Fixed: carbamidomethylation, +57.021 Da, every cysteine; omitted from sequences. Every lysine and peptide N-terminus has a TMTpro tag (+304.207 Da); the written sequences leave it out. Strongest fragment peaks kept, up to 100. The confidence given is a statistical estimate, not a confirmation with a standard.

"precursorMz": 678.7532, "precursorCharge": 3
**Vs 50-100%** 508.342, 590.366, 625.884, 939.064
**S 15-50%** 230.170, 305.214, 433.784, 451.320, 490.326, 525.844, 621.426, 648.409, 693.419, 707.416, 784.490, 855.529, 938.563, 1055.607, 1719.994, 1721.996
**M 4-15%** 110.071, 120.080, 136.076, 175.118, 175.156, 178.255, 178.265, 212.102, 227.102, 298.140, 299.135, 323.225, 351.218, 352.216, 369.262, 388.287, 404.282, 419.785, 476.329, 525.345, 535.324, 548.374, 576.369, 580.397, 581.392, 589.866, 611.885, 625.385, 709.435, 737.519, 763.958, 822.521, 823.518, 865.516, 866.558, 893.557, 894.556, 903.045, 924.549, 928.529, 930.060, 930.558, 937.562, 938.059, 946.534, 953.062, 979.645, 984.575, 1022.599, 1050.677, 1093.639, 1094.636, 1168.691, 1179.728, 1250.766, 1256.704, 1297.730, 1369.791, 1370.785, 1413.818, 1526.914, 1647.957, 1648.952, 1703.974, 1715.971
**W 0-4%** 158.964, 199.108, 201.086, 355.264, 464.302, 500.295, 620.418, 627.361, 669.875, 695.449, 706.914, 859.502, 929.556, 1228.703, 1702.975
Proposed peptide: KEIAEAYLGK
How sure: confident, 99%
Other contenders: nothing close
Calculated monoisotopic mass: 2033.2343 Da | Share of listed intensity explained: 48% | Backbone bonds with an ion: 9 of 9 | From protein: Heat shock cognate 71 kDa protein (Hspa8, P63017) | Precursor neutral mass: 2033.238 Da | Cleavage: one end was not made by the enzyme
Assignments: Imm-Y (136.08), internal AE (201.09), tag ion (305.21), b1++ (369.26), b2++ (433.78), y1 (451.32), b3++ (490.33), y2 (508.34), b4++ (525.84), b5++ (590.37), y3 (621.43), b6++ (625.88), b7++ (707.42), b1 (737.52), b8++ (763.96), y4 (784.49), y5 (855.53), b2 (866.56), b3 (979.65), y6 (984.58), b4 (1050.68), y7 (1055.61), y8 (1168.69), b5 (1179.73), b6 (1250.77), y9 (1297.73), b7 (1413.82), b8 (1526.91)

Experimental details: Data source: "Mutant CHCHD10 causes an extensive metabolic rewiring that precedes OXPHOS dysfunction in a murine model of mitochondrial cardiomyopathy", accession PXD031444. Origin (species): Mus musculus. Experimental condition: material: heart. Peptides were generated by digestion with trypsin. Acquisition details: instrument Orbitrap Fusion Lumos, fragmentation HCD.